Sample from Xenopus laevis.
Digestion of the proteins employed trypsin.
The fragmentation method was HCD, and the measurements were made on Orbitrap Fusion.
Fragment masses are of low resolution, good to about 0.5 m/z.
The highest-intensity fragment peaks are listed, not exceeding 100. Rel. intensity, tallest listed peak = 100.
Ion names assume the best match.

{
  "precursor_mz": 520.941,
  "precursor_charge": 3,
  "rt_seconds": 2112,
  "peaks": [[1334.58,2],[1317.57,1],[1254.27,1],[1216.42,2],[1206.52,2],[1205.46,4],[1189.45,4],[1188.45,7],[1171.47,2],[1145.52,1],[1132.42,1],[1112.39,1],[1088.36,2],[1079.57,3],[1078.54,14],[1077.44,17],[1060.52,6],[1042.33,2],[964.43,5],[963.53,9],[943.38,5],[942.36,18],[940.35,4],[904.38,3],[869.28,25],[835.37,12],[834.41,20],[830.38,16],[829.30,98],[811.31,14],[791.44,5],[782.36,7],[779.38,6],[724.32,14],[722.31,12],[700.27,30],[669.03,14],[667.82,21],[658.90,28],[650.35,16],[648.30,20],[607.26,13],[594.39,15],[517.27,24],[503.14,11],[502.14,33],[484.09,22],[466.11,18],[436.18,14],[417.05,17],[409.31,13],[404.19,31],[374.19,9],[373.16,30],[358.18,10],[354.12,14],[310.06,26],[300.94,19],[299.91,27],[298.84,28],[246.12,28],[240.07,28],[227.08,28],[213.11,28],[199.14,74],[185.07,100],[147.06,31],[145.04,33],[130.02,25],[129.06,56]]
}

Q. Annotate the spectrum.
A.
129.06: y1-H2O
147.06: y1
199.14: a2
227.08: b2
404.19: y3
466.11: b4-H2O
484.09: b4
517.27: y4
594.39: y9-H2O^2
648.30: y5
658.90: y10-H2O^2
667.82: y10^2
724.32: y11^2
834.41: y6
835.37: y6+i
963.53: y7
964.43: y7+i
1060.52: y8-NH3
1077.44: y8
1078.54: y8+i
1188.45: y9-NH3
1189.45: y9-NH3+i
1205.46: y9
1206.52: y9+i
1334.58: y10

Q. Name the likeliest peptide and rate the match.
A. IIEQNEWMIKEK
Probability correct: 0.99
Competing matches: none

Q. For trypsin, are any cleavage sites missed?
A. missed=1; after K10.

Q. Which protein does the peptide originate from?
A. Guanylate-binding protein 1-like (LOC108695921, A0A8J1L7T4), residues 543 to 554 (other genes whose proteins hold it: 3).

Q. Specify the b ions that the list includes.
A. b2 and b4.